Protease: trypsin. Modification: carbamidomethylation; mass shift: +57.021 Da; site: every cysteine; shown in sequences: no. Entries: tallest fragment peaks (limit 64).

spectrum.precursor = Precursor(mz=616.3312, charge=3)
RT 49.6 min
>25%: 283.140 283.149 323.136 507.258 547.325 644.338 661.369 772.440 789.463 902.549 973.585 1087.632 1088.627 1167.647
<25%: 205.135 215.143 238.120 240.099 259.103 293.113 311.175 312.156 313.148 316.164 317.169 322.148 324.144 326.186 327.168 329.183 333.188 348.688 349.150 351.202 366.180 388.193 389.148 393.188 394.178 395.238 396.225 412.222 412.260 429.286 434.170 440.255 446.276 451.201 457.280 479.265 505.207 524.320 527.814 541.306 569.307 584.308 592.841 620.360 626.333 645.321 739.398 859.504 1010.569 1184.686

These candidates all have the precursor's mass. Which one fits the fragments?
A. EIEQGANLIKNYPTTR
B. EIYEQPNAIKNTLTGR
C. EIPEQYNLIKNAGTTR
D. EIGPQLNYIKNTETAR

Chosen: B (EIYEQPNAIKNTLTGR). Matched b and y ions stand at 0 for A, 11 for B, 2 for C and 0 for D.

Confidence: almost certain
Peak annotations: [(215.14, "a2"), (283.14, "internal PNA"), (293.11, "internal YE"), (311.18, "internal NTL-H2O"), (316.16, "y3-NH3"), (329.18, "internal NTL"), (333.19, "y3"), (388.19, "b3-H2O"), (395.24, "y7++"), (396.23, "internal PNAI"), (446.28, "y4"), (457.28, "internal IKNT"), (524.32, "internal PNAIK"), (547.33, "y5"), (592.84, "y11++"), (644.34, "y6-NH3"), (661.37, "y6"), (772.44, "y7-NH3"), (789.46, "y7"), (902.55, "y8"), (973.59, "y9"), (1087.63, "y10"), (1088.63, "y10 isotope"), (1167.65, "y11-NH3"), (1184.69, "y11")]